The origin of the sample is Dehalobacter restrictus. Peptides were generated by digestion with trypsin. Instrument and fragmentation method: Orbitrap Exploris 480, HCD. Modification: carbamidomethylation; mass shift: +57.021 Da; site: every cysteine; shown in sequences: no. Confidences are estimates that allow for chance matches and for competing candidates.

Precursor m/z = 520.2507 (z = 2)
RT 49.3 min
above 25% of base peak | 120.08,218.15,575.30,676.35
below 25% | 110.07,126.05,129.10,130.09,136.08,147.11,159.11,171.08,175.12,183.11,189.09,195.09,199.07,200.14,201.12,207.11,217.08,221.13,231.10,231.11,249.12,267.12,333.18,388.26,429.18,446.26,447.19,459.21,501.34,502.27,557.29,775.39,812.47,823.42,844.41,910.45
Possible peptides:
  ESFTELDAK (prob. 0.99)
Modified residues: none; Elemental formula: C45H70N10O18; Theoretical neutral mass: 1038.4870 Da; Intensity explained: 78%; From protein: Leucine--tRNA ligase (leuS, A0A857DHK9); Species: Dehalobacter restrictus; Observed mass: 1038.487 Da; Order taken from the database: none
Interpreted peaks: {"120.08": "immonium F", "129.10": "y1-H2O", "130.09": "y1-NH3", "147.11": "y1", "189.09": "a2", "199.07": "b2-H2O", "200.14": "y2-H2O", "201.12": "y2-NH3", "217.08": "b2", "218.15": "y2", "221.13": "int(FT-CO)", "231.10": "int(TE)", "231.11": "int(FT-H2O)", "249.12": "int(FT)", "333.18": "y3", "446.26": "y4", "447.19": "b4-H2O", "459.21": "int(TELD)", "557.29": "y5-H2O", "575.30": "y5", "676.35": "y6", "823.42": "y7", "910.45": "y8"}